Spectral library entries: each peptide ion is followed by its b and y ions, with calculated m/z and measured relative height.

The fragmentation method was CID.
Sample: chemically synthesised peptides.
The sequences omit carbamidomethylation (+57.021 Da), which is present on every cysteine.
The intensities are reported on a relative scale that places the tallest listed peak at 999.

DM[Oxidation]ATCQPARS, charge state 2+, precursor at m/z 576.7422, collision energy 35
262.151  114 "y2" / 263.070  130 "b2" / 333.188  37 "y3" / 334.107  60 "b3" /
410.193  10 "y7^2+" / 430.241  452 "y4" / 435.154  159 "b4" / 445.711  62 "y8^2+" /
519.229  507 "y9^2+" / 524.221  443 "b9^2+" / 558.299  999 "y5" / 595.185  283 "b5" /
718.330  186 "y6" / 723.244  260 "b6" / 819.378  109 "y7" / 820.296  92 "b7" /
890.415  266 "y8" / 891.333  113 "b8"

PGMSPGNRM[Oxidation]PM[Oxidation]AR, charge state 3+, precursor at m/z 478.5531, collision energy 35
155.081  68 "b2" / 175.119  18 "y1" / 197.099  3 "y3^2+" / 246.156  4 "y2" /
286.122  46 "b3" / 319.143  1 "y5^2+" / 373.154  81 "b4" / 393.191  11 "y3" /
397.194  14 "y6^2+" / 399.190  21 "b8^2+" / 454.215  20 "y7^2+" / 470.207  202 "b5" /
472.707  160 "b9^2+" / 482.726  2 "y8^2+" / 490.244  24 "y4" / 527.228  9 "b6" /
531.253  446 "y9^2+" / 574.769  478 "y10^2+" / 594.752  19 "b11^2+" / 630.270  23 "b12^2+" /
637.280  305 "y5" / 640.289  463 "y11^2+" / 641.271  92 "b7" / 668.800  999 "y12^2+" /
907.424  1 "y7"

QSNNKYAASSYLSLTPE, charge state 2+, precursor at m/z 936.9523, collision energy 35
330.141  3 "b3" / 346.161  217 "y3" / 439.212  3 "b8^2+" / 444.184  21 "b4" /
459.245  15 "y4" / 526.244  6 "b10^2+" / 546.277  48 "y5" / 572.279  39 "b5" /
607.775  21 "b11^2+" / 659.361  67 "y6" / 664.318  36 "b12^2+" / 707.833  40 "b13^2+" /
715.364  58 "y13^2+" / 735.342  103 "b6" / 764.376  87 "b14^2+" / 772.386  48 "y14^2+" /
806.379  999 "b7" / 814.899  858 "b15^2+" / 822.424  76 "y7" / 829.407  28 "y15^2+" /
863.426  151 "b16^2+" / 877.416  198 "b8" / 909.456  65 "y8" / 964.448  92 "b9" /
996.488  50 "y9" / 1051.480  68 "b10" / 1067.526  50 "y10" / 1138.563  24 "y11" /
1214.544  84 "b11" / 1301.626  29 "y12" / 1327.628  209 "b12" / 1414.660  61 "b13" /
1429.721  8 "y13" / 1527.744  305 "b14" / 1543.764  6 "y14" / 1628.792  603 "b15" /
1657.807  3 "y15"

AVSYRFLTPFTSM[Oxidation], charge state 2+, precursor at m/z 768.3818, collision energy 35
253.085  21 "y2" / 258.145  1 "b3" / 354.133  30 "y3" / 419.235  1 "b7^2+" /
421.208  1 "b4" / 501.201  12 "y4" / 518.285  2 "b9^2+" / 558.281  3 "y9^2+" /
577.309  36 "b5" / 591.819  8 "b10^2+" / 598.254  968 "y5" / 639.813  13 "y10^2+" /
642.343  7 "b11^2+" / 683.329  48 "y11^2+" / 685.859  24 "b12^2+" / 699.302  360 "y6" /
724.378  32 "b6" / 812.386  16 "y7" / 837.462  400 "b7" / 938.509  999 "b8" /
959.454  30 "y8" / 1035.562  2 "b9" / 1115.555  13 "y9" / 1182.631  68 "b10" /
1278.619  5 "y10" / 1283.678  72 "b11" / 1365.651  8 "y11" / 1370.710  34 "b12"

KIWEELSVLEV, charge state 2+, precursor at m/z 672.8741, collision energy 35
242.186  9 "b2" / 247.129  74 "y2" / 360.213  141 "y3" / 400.221  8 "b6^2+" /
428.266  48 "b3" / 443.737  18 "b7^2+" / 459.281  147 "y4" / 493.271  40 "b8^2+" /
546.313  77 "y5" / 549.813  220 "b9^2+" / 557.308  144 "b4" / 614.335  999 "b10^2+" /
659.397  43 "y6" / 686.351  56 "b5" / 788.440  20 "y7" / 799.435  172 "b6" /
886.467  41 "b7" / 917.483  15 "y8" / 985.535  335 "b8" / 1098.619  281 "b9" /
1103.562  9 "y9" / 1216.646  3 "y10" / 1227.662  41 "b10"

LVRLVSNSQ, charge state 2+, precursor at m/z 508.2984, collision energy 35
147.076  58 "y1" / 213.160  118 "b2" / 234.108  529 "y2" / 291.210  5 "b5^2+" /
348.151  172 "y3" / 369.261  249 "b3" / 391.748  66 "b7^2+" / 402.222  13 "y7^2+" /
435.183  586 "y4" / 435.264  586 "b8^2+" / 451.756  40 "y8^2+" / 482.345  378 "b4" /
534.252  318 "y5" / 581.413  918 "b5" / 647.336  242 "y6" / 668.445  442 "b6" /
782.488  999 "b7" / 803.437  434 "y7" / 869.520  637 "b8" / 902.505  11 "y8"

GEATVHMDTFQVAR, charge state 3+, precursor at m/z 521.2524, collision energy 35
173.116  4 "y3^2+" / 175.119  13 "y1" / 187.071  99 "b2" / 237.145  11 "y4^2+" /
246.156  32 "y2" / 258.108  37 "b3" / 298.145  2 "b6^2+" / 310.679  28 "y5^2+" /
345.224  102 "y3" / 359.156  22 "b4" / 361.203  16 "y6^2+" / 363.666  3 "b7^2+" /
418.717  6 "y7^2+" / 421.179  16 "b8^2+" / 458.225  13 "b5" / 471.703  25 "b9^2+" /
473.283  173 "y4" / 484.237  13 "y8^2+" / 545.237  77 "b10^2+" / 552.766  51 "y9^2+" /
595.283  14 "b6" / 602.301  94 "y10^2+" / 609.266  80 "b11^2+" / 620.352  40 "y5" /
652.824  117 "y11^2+" / 658.801  31 "b12^2+" / 688.343  999 "y12^2+" / 694.319  15 "b13^2+" /
721.399  22 "y6" / 726.324  5 "b7" / 752.864  5 "y13^2+" / 836.426  4 "y7" /
841.351  14 "b8" / 942.399  21 "b9" / 967.467  6 "y8" / 1089.467  6 "b10" /
1104.526  2 "y9" / 1217.526  1 "b11" / 1316.594  1 "b12"

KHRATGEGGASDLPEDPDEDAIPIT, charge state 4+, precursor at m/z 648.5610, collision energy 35
233.150  8 "y2" / 247.153  1 "b4^2+" / 266.161  3 "b2" / 322.502  3 "b10^3+" /
326.188  2 "b6^2+" / 330.202  771 "y3" / 351.513  1 "b11^3+" / 419.220  2 "b8^2+" /
422.262  1 "b3" / 427.550  45 "b13^3+" / 443.286  30 "y4" / 459.901  54 "b14^3+" /
483.249  18 "b10^2+" / 493.299  7 "b4" / 514.324  10 "y5" / 526.765  7 "b11^2+" /
541.257  327 "b16^3+" / 573.608  37 "b17^3+" / 584.279  96 "b12^2+" / 594.347  10 "b5" /
611.950  37 "b18^3+" / 629.350  58 "y6" / 640.821  191 "b13^2+" / 651.369  1 "b6" /
654.964  20 "b19^3+" / 689.347  6 "b14^2+" / 753.868  194 "b15^2+" / 758.393  27 "y7" /
780.411  6 "b7" / 811.382  723 "b16^2+" / 821.714  18 "y24^3+" / 837.433  4 "b8" /
873.420  14 "y8" / 894.454  4 "b9" / 917.422  31 "b18^2+" / 965.491  7 "b10" /
970.473  124 "y9" / 1039.457  30 "b20^2+" / 1052.523  2 "b11" / 1074.975  999 "b21^2+" /
1085.500  38 "y10" / 1131.517  74 "b22^2+" / 1167.550  4 "b12" / 1180.043  1 "b23^2+" /
1214.542  9 "y11" / 1232.067  1 "y24^2+" / 1236.585  1 "b24^2+" / 1311.595  5 "y12" /
1621.756  1 "b16"

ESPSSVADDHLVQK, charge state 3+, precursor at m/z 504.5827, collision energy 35
147.113  2 "y1" / 187.624  9 "y3^2+" / 217.082  17 "b2" / 244.166  5 "y4^2+" /
275.171  3 "y2" / 312.695  9 "y5^2+" / 314.135  2 "b3" / 374.240  5 "y3" /
401.167  4 "b4" / 463.241  999 "y8^2+" / 487.324  295 "y4" / 488.199  8 "b5" /
512.775  379 "y9^2+" / 513.212  379 "b10^2+" / 556.291  185 "y10^2+" / 587.267  2 "b6" /
599.807  149 "y11^2+" / 619.288  5 "b12^2+" / 624.383  4 "y5" / 648.333  749 "y12^2+" /
658.304  1 "b7" / 683.318  6 "b13^2+" / 691.849  5 "y13^2+" / 739.410  3 "y6" /
773.331  2 "b8" / 854.437  3 "y7" / 888.358  1 "b9" / 925.474  1 "y8" /
1237.570  1 "b12"